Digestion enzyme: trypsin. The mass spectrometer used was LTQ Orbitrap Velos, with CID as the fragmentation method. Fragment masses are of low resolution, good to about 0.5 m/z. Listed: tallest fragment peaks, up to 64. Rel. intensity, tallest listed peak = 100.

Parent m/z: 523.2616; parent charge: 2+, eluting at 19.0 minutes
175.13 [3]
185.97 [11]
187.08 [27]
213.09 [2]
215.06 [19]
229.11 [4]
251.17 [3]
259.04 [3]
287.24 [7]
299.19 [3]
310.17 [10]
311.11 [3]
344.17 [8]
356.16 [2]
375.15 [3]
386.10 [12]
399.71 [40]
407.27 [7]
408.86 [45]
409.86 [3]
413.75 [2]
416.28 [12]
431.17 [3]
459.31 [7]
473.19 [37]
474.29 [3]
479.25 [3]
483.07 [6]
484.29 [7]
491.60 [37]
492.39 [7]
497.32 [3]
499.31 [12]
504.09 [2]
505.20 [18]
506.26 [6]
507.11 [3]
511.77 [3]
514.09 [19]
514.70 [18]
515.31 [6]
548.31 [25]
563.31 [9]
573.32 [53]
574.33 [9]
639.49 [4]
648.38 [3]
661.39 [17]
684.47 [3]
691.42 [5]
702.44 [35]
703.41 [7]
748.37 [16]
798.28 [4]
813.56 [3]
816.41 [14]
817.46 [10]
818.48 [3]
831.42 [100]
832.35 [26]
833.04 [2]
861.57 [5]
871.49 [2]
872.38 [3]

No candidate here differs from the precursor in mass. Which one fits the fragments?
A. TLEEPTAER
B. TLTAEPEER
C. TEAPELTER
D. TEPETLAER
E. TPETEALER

Final answer: A, TLEEPTAER.

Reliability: near certain
Identified fragments: y1 = 175.13, a2 = 187.08, b2 = 215.06, b3 = 344.17, y3 = 375.15, y7++ = 416.28, y4-NH3 = 459.31, b4 = 473.19, b4 isotope = 474.29, p-H2O++ = 514.09, y5 = 573.32, y5 isotope = 574.33, y6 = 702.44, y6 isotope = 703.41, y7 = 831.42, y7 isotope = 832.35, b8 = 871.49